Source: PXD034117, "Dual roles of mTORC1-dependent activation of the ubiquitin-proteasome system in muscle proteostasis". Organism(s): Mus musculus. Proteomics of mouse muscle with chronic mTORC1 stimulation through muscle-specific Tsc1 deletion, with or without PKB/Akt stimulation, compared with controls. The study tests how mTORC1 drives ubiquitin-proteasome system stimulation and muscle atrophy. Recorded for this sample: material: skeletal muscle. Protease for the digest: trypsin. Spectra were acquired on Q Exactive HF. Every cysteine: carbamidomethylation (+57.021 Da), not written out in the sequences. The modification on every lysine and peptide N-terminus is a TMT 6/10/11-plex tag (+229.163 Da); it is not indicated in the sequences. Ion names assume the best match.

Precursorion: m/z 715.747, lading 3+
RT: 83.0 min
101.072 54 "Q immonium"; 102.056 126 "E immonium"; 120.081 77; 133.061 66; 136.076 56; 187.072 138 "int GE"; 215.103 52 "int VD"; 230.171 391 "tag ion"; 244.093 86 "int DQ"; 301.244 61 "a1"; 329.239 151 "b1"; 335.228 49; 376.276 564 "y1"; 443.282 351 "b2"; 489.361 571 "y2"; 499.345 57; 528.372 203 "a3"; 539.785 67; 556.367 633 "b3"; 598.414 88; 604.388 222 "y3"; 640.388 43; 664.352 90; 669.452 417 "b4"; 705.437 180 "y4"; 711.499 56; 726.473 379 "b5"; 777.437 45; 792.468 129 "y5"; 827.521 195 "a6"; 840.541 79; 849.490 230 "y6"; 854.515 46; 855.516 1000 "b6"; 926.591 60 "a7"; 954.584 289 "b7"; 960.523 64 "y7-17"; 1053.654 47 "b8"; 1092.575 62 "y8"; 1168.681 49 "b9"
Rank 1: VNIIGEVVDQGSTDLK
ID confidence: very high
Elemental formula: C88[13C]8H163N21[15N]2O31; Monoisotopic mass: 2144.2094 Da; Protein: Gamma-adducin (Add3, Q9QYB5); Location: 192-207; Order not fixed by the main ion series: none